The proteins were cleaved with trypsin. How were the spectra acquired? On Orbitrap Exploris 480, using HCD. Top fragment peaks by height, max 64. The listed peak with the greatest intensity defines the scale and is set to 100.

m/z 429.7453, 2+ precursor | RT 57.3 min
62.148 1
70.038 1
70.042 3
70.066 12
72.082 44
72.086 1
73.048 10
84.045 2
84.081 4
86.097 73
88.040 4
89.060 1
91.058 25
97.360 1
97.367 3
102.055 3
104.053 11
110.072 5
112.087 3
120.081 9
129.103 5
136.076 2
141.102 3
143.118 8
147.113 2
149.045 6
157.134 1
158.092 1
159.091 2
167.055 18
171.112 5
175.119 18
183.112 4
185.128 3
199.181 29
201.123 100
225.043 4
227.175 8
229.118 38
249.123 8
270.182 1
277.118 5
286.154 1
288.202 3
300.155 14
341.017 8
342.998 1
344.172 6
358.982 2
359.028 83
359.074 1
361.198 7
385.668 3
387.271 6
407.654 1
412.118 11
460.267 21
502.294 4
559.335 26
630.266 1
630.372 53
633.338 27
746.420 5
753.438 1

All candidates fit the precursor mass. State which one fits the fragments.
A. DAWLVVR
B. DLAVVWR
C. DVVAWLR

Answer B: DLAVVWR.

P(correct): 0.99
Fragment ions:
a2+	201.123
L/I immonium	86.097
y5+	630.372
V immonium	72.082
b2+	229.118
y4+	559.335
y3+	460.267
y1+	175.119
b3+	300.155
int. AV-CO	143.118
y2+	361.198
y2-NH3+	344.172
int. AV	171.112
a1+	88.040
int. LA	185.128
R-NH3 immonium	112.087
W immonium	159.091
int. LA-CO	157.134
int. AVV	270.182
int. VW	286.154
y1-NH3+	158.092
Probably co-isolated: LIMDVIR [z=2] - b2+ 227.175, y2+ 288.202, y3+ 387.271, y4+ 502.294, y5+ 633.338, y6+ 746.420